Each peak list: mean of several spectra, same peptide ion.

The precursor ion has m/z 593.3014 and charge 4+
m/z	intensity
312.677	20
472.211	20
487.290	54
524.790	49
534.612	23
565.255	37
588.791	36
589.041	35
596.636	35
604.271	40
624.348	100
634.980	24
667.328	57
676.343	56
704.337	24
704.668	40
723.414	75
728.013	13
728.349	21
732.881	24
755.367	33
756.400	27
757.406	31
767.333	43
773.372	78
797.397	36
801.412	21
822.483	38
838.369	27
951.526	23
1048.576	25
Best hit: QLEPDWHIDTSPEVVHQLAR - near certain
Mods: none
Chemical formula: C105H160N30O33
Monoisotopic mass: 2369.1764 Da
Intensity explained: 63%
Order taken from the database: Q1-E3, D9-S11, Q17-R20
Marked peaks:
312.677 → y5++
487.290 → y4
524.790 → y9++
534.612 → y14+++
565.255 → b5-H2O
588.791 → prec-H2O++++
589.041 → prec-NH3++++
596.636 → y15+++
624.348 → y5
634.980 → y16+++
667.328 → y17+++
676.343 → y12++
723.414 → y6
732.881 → y13++
801.412 → y14++
822.483 → y7
951.526 → y8
1048.576 → y9

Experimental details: Organism: Zea mays. The spectra were recorded with CID fragmentation.